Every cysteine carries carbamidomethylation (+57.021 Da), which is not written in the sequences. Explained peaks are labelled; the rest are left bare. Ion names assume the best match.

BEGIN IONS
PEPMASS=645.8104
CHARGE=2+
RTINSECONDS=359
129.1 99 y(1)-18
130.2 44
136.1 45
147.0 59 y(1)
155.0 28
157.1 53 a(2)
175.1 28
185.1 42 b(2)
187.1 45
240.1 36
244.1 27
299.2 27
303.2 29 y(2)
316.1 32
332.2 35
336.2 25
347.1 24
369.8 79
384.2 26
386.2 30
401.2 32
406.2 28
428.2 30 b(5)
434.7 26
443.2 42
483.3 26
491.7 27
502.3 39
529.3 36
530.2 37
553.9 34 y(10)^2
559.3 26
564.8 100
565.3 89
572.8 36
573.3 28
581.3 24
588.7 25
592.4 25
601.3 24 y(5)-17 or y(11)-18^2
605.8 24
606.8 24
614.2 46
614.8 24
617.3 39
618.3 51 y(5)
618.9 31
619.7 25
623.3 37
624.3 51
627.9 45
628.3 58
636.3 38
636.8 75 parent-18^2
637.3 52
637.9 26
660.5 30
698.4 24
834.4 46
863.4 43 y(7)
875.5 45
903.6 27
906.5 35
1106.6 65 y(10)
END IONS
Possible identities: {"AIADGNMEDARK": "highly likely"}
Molecular formula: C51H87N17O20S
Calculated monoisotopic mass: 1289.6034 Da
Intensity explained: 24%
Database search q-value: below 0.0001
Protein: Flap endonuclease 1 (fen, A9A4B0)
Residues whose order the peaks leave open: A1-I2, A3-G5, N6-M7, E8-A10

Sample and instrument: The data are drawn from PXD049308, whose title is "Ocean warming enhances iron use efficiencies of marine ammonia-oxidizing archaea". Organism: Nitrosopumilus maritimus SCM1. Experimental condition: strain: SCM1; material: whole cells; medium: trace metal clean medium with 1 mM ammonia. The digesting enzyme was trypsin. The mass spectrometer used for acquisition was Orbitrap Fusion. Fragment m/z values are accurate only to about 0.5.